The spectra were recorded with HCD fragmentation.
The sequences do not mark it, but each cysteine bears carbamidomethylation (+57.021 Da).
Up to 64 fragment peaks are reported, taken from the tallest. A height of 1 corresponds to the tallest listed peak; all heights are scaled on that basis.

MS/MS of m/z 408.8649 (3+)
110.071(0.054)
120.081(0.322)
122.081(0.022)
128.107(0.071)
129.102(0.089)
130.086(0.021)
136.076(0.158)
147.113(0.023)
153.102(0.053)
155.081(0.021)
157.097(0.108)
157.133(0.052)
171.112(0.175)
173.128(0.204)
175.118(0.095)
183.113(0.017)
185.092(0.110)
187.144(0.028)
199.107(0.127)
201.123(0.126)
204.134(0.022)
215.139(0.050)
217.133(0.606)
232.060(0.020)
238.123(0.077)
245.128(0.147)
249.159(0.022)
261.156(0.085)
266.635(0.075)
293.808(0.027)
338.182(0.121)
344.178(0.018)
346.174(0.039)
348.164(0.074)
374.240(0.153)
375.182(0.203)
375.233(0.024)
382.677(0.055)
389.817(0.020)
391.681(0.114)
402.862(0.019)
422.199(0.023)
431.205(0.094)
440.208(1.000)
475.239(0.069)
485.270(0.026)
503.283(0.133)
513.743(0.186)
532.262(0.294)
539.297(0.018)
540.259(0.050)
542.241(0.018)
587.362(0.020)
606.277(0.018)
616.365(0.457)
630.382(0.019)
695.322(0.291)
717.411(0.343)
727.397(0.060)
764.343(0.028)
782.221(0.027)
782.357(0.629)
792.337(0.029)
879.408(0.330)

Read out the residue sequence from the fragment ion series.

Precursor m/z 408.8649, charge 3+, neutral mass 1223.573 Da.

y series, C-terminal residue first, counted from water plus a proton (19.018):
y1 175.118: +156.100 = R
y2 338.182: +163.064 = Y
y3 475.239: +137.057 = H
y4 532.262: +57.023 = G
y5 695.322: +163.060 = Y
y6 782.357: +87.035 = S
y7 879.408: +97.051 = P
Delta (MH+ - last y): 345.17 = an unresolved gap

b fragments, read from the N-terminus, starting with one proton (1.007):
b2 199.107: +198.100 = possibly P + T (order not shown)
b3 346.174: +147.067 = F

These singly charged ions give only part of the sequence: <gap 198.100>FPSYGHYR.

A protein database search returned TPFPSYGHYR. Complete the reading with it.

Gap 198.100 -> TP (198.100)
Whole peptide: calculated 1223.572 Da, measured 1223.573.

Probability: 99%
Marked peaks: H immonium 110.071, F immonium 120.081, Y immonium 136.076, internal PS-CO 157.097, a2 171.112, y1 175.118, internal PS 185.092, b2 199.107, internal PF-CO 217.133, y3^2 238.123, internal PF 245.128, y4^2 266.635, y7^3 293.808, y2 338.182, b3 346.174, y5^2 348.164, y9^3 375.182, y6-H2O^2 382.677, y6^2 391.681, parent-H2O^3 402.862, y7-H2O^2 431.205, y7^2 440.208, y3 475.239, y8^2 513.743, y4 532.262, y5 695.322, y6-H2O 764.343, y6 782.357, y7 879.408